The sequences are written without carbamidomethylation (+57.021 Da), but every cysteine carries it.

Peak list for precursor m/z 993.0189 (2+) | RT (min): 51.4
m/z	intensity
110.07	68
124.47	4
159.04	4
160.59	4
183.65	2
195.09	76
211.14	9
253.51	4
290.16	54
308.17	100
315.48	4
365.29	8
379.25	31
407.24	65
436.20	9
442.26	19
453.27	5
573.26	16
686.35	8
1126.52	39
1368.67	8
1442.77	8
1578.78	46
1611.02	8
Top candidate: HGLVPIIEPEVDIHSSDK
Chance of being right: 90%
Mods: none
Calculated mass: 1984.0266 Da
Precursor error: -1.7 ppm
Intensity explained: 78%
Bond coverage: 8 of 17
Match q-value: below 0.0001
From protein: Fructose-bisphosphate aldolase class 1 (fda, A0AA87NQC8)
Residues: 169-186
Precursor neutral mass: 1984.023 Da
Order taken from the database: H1-G2, P5-I6, I7-E8, P9-D12, S15-K18
Fragment annotation: 436.20 is y4, 573.26 is y5, 686.35 is y6, 1126.52 is y10, 1368.67 is y12, 1578.78 is y14, 195.09 is b2, 308.17 is b3, 407.24 is b4, 290.16 is b3-H2O, 379.25 is a4, 211.14 is int. PI, 453.27 is int. PIIE

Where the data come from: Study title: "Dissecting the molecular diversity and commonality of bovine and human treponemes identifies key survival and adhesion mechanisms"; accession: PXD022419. Experimental condition: material: cell pellet. Proteolysis was carried out with trypsin. Analysis was carried out on Q Exactive.